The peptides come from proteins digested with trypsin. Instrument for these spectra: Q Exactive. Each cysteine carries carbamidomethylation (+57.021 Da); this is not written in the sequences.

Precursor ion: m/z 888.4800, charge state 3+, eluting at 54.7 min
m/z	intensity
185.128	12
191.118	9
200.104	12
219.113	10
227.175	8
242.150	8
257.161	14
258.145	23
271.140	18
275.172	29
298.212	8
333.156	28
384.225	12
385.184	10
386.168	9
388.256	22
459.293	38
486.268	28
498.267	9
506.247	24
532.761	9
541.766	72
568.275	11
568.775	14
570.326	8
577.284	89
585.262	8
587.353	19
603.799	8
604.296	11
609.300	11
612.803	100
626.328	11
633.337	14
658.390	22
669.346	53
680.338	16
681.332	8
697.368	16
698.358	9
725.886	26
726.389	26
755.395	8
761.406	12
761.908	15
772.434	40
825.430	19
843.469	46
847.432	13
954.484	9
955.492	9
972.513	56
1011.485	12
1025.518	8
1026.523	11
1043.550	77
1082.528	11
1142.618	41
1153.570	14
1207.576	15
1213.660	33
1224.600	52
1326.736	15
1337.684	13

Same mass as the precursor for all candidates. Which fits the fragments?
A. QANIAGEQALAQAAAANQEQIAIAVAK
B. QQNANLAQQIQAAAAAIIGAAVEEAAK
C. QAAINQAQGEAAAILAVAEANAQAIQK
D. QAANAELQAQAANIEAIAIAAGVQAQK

Choice C, QAAINQAQGEAAAILAVAEANAQAIQK. b and y ions matched in the spectrum: 5 for A, 1 for B, 24 for C and 8 for D.

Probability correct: 0.95
Assigned peaks: y10 = 1043.550 | y9 = 972.513 | b13 = 1224.600 | y8 = 843.469 | y11 = 1142.618 | y7 = 772.434 | y4 = 459.293 | y12 = 1213.660 | y2 = 275.172 | y2-NH3 = 258.145 | y3 = 388.256 | y6 = 658.390 | y5 = 587.353 | b8 = 825.430 | b3 = 271.140 | b7 = 697.368 | b7-NH3 = 680.338 | y13 = 1326.736 | b13-NH3 = 1207.576 | b12 = 1153.570 | y2-H2O = 257.161 | b14 = 1337.684 | b4 = 384.225 | internal AI = 185.128 | b10 = 1011.485 | b2 = 200.104 | b6-NH3 = 609.300 | b11 = 1082.528 | b6 = 626.328 | y10-NH3 = 1026.523 | internal QAQG = 385.184 | y9-NH3 = 955.492 | b5 = 498.267 | internal AQGE = 386.168 | internal IQ = 242.150 | internal IL = 227.175 | y5-NH3 = 570.326 | internal AIL = 298.212